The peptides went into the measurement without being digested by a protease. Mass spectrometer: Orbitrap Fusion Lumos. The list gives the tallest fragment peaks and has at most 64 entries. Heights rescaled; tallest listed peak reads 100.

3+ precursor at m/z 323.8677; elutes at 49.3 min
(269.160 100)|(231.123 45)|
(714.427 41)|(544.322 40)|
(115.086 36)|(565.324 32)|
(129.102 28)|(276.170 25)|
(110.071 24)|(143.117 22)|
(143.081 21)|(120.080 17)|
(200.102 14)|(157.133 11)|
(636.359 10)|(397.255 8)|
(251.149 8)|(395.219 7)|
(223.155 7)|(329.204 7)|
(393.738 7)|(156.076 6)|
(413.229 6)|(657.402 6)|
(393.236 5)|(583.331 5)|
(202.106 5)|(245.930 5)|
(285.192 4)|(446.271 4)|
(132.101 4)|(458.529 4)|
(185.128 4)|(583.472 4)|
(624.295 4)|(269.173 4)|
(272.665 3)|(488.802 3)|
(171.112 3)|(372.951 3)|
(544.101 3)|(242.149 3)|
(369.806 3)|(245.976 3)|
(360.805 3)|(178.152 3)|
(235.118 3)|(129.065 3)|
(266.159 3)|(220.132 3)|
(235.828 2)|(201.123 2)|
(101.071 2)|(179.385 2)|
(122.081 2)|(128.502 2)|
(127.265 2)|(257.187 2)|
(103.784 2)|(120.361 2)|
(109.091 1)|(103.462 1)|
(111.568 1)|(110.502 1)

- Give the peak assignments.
  * 269.160 = y2
* 714.427 = y6
* 544.322 = y4
* 115.086 = AA-CO internal
* 276.170 = FK internal
* 110.071 = imm. H
* 143.117 = GI-CO internal
* 143.081 = AA internal
* 120.080 = imm. F
* 200.102 = AAG internal
* 157.133 = a2
* 397.255 = y3
* 251.149 = y2-H2O
* 329.204 = y5++
* 413.229 = FKH internal
* 657.402 = y5
* 393.236 = y7++
* 446.271 = GIFK internal
* 132.101 = y1
* 185.128 = b2
* 272.665 = y4++
* 171.112 = GI internal
* 242.149 = AGI internal
* 129.065 = AG internal
* 266.159 = KH internal
* 101.071 = AG-CO internal

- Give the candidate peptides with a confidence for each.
  IAAGIFKHL [98%]

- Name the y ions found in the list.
  y1, y2, y3, y4, y5, y6 and y7.

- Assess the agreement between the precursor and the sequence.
  The calculated value is m/z 323.8675, and the resulting error is +0.5 ppm.

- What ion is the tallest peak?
  m/z: 269.160 | Ion: y2 | Description: the last 2 residues (HL), charge 1+